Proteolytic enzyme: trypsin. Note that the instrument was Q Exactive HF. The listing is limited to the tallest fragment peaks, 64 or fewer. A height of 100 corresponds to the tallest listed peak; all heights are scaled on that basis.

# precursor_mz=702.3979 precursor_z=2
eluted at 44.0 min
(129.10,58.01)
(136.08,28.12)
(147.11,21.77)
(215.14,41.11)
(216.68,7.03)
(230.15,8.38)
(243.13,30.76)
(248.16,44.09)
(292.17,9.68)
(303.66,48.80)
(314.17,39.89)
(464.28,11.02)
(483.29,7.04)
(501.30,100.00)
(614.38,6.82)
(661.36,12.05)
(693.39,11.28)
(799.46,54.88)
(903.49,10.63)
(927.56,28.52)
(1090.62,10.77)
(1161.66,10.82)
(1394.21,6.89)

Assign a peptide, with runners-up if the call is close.
#1 ELAYKGQIPGVTK [99%]

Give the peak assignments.
y1-H2O = 129.10, Y immonium = 136.08, y1 = 147.11, a2 = 215.14, y2-H2O = 230.15, b2 = 243.13, y2 = 248.16, YK internal = 292.17, b3 = 314.17, y9^2+ = 464.28, y5-H2O = 483.29, y5 = 501.30, y6 = 614.38, precursor-H2O^2+ = 693.39, y8 = 799.46, b8 = 903.49, y9 = 927.56, y10 = 1090.62, y11 = 1161.66

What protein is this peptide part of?
Small ribosomal subunit protein uS14 (rpsZ, Q8DS26), residues 46 to 58.

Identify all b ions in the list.
b2, b3 and b8.